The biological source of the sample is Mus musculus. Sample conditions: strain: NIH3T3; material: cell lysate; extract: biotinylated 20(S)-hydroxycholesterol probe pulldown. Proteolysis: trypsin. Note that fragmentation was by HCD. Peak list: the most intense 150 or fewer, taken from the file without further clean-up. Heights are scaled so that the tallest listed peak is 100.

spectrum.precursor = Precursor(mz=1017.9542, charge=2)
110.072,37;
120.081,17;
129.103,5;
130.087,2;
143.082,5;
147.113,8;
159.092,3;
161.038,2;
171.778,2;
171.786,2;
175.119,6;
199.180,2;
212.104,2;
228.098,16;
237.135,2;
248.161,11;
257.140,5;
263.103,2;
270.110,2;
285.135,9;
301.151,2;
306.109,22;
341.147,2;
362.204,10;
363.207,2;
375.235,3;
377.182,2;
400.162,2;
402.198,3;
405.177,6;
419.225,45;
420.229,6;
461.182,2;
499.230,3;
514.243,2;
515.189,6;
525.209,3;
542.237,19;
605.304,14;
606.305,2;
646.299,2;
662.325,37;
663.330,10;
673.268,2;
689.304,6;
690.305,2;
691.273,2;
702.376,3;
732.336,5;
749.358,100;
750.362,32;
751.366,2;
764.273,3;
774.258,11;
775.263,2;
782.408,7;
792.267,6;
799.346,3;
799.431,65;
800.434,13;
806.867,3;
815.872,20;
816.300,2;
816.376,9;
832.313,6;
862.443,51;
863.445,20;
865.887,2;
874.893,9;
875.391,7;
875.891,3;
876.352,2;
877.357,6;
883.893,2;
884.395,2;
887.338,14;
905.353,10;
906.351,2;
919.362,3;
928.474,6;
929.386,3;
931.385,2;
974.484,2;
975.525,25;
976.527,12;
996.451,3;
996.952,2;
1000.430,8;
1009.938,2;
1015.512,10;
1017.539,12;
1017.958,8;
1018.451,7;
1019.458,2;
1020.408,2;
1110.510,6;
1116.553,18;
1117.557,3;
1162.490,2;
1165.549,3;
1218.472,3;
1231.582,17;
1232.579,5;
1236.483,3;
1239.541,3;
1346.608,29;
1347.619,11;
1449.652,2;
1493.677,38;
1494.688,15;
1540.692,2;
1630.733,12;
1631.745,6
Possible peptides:
  (carb)-DFVHFDDTSEPPTETVR (uncertain, 45%)
Precursor neutral mass: 2033.894 Da
Fragment ions:
- y1+ +R, 175.119
- y3+ +TV, 375.235
- y6+ +PTE, 702.376
- y7+ +P, 799.431
- y8+ +E, 928.474
- y9+ +S, 1015.512
- y10+ +T, 1116.553
- y11+ +D, 1231.582
- y12+ +D, 1346.608
- y13+ +F, 1493.677
- y14+ +H, 1630.733
- y14++, 815.872
- b2+ +(carb)-DF, 306.109
- b3+ +V, 405.177
- b4+ +H, 542.237
- b5+ +F, 689.304
- b7+ +DD, 919.362
- b8+ +T, 1020.408
- b10+ +SE, 1236.483
- y7-NH3+, 782.408
- y14-H2O++, 806.867
- b10-H2O+, 1218.472
- a3+, 377.182
- a4+, 514.243
- p++, 1017.958
- internal VH, 237.135
- internal HF-CO, 257.140
- internal FD, 263.103
- internal HF, 285.135
- internal HFD, 400.162
- internal VHFD, 499.230
- internal HFDD, 515.189
- imm. H, 110.072
- imm. F, 120.081
- b5+ isotope, 690.305
- y7+ isotope, 800.434
- y14++ isotope, 816.376
- p++ isotope, 1018.451
- y10+ isotope, 1117.557
- y11+ isotope, 1232.579
- y12+ isotope, 1347.619
- y13+ isotope, 1494.688
- y14+ isotope, 1631.745